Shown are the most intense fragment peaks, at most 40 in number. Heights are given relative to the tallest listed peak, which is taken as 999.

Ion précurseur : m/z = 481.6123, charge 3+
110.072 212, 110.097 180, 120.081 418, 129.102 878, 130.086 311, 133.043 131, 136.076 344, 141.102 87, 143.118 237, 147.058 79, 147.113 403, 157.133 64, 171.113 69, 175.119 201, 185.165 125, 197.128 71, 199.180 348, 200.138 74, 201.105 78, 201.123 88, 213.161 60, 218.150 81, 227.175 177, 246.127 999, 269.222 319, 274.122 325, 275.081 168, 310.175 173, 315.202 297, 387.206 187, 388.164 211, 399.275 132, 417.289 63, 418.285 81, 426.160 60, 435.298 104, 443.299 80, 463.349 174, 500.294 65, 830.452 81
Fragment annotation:
y1-H2O: 129.102
y1-NH3: 130.086
immonium C(cam): 133.043
a1: 147.058
y1: 147.113
y2-H2O: 200.138
y2-NH3: 201.123
y2: 218.150
a2: 246.127
b2: 274.122
y3: 315.202
b3: 387.206
internal LC(cam)N: 388.164
y4: 443.299
b4: 500.294
y7: 830.452
Possible peptides:
- (carb)-MVILLC(cam)NLKPAK | 99%
Formula: C64H115N17O16S2; Precursor mass error: +0.1 ppm; Cleavages seen: 8 of 11; Precursor neutral mass: 1441.815 Da; Residues the ladder does not order: M1-V2, C6-L8

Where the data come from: Source organism: Homo sapiens. Sample conditions: strain: HUVEC (primary human umbilical vein endothelial cells); material: endothelial cells; extract: cytoplasmic protein fraction; treatment: untreated control; method: Q Exactive, data-dependent acquisition, label-free. Proteins were digested with trypsin. Fragmentation: HCD.